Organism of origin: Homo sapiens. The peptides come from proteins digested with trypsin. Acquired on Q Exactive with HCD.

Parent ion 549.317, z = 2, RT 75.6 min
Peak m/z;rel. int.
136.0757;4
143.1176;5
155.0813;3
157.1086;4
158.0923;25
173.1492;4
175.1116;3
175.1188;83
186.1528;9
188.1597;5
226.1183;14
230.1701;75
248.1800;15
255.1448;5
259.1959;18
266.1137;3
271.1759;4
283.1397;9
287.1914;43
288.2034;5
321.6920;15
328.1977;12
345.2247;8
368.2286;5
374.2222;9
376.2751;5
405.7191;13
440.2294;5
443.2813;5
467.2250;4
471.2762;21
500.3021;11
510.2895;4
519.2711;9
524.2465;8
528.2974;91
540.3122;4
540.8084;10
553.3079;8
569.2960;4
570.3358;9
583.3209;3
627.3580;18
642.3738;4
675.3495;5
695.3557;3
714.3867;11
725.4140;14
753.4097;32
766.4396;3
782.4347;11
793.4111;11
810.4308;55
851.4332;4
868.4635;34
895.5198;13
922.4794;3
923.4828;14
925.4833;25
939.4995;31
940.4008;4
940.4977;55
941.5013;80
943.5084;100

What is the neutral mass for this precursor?
Computed: 1096.619 Da. Method: (m/z − 1.00728) × 2.

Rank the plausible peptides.
(tmt)-GPSGPQGIR
Posterior probability: 99%

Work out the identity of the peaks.
175.12  y1 +R
288.20  y2 +I
345.22  y3 +G
570.34  y5 +PQ
627.36  y6 +G
714.39  y7 +S
287.19  b1 +(tmt)-G
471.28  b3 +PS
528.30  b4 +G
753.41  b6 +PQ
810.43  b7 +G
157.11  y1-18
158.09  y1-17
271.18  y2-17
328.20  y3-17
553.31  y5-17
510.29  b4-18
793.41  b7-17
259.20  a1
443.28  a3
500.30  a4
725.41  a6
782.43  a7
540.31  precursor-18(2+)
540.81  precursor-17(2+)
155.08  int GP
226.12  int PQ
283.14  int GPQ
467.23  int PSGPQ
524.25  int PSGPQG
230.17  tag ion

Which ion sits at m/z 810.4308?
For m/z 810.4308, the assignment is b7: the first 7 residues (GPSGPQG), charge 1+.

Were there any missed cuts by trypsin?
No, none.

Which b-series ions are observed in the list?
b1, b3, b4, b6 and b7.